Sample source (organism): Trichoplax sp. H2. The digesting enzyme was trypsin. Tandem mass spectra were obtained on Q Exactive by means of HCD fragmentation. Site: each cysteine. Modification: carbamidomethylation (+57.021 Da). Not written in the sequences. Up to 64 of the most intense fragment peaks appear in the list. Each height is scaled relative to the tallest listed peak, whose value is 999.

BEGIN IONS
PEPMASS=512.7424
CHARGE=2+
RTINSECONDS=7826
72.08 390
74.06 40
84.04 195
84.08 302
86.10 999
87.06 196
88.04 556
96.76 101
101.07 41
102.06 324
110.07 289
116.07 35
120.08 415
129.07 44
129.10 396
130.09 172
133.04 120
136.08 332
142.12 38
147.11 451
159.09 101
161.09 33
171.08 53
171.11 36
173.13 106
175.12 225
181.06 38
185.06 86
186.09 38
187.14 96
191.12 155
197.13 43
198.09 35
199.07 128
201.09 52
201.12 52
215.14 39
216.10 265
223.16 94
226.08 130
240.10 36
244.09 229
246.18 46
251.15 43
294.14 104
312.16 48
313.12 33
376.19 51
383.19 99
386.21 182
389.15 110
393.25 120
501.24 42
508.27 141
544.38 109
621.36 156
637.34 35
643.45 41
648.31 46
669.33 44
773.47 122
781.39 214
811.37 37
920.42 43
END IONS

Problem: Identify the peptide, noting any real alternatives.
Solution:
- NECLDFVK (0.99)

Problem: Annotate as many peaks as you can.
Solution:
86.10: immonium L/I
88.04: immonium D
147.11: y1
120.08: immonium F
129.10: y1-H2O
72.08: immonium V
102.06: immonium E
84.08: immonium K-NH3
216.10: a2
244.09: b2
781.39: y6
87.06: a1
84.04: immonium E-H2O
130.09: y1-NH3
621.36: y5
508.27: y4
226.08: b2-H2O
133.04: immonium C(cam)
393.25: y3
389.15: internal CLD
376.19: internal LDF
246.18: y2

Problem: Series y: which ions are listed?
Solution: y1, y2, y3, y4, y5 and y6.

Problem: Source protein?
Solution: Proteasome subunit beta (TRIADDRAFT_37861, B3RZQ4, Trichoplax adhaerens), residues 179 to 186.

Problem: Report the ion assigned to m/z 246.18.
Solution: Peak m/z 246.18 -> y2: the last 2 residues (VK), charge 1+.

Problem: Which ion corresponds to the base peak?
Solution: That peak, m/z 86.10, is immonium L/I: the immonium ion of leucine or isoleucine.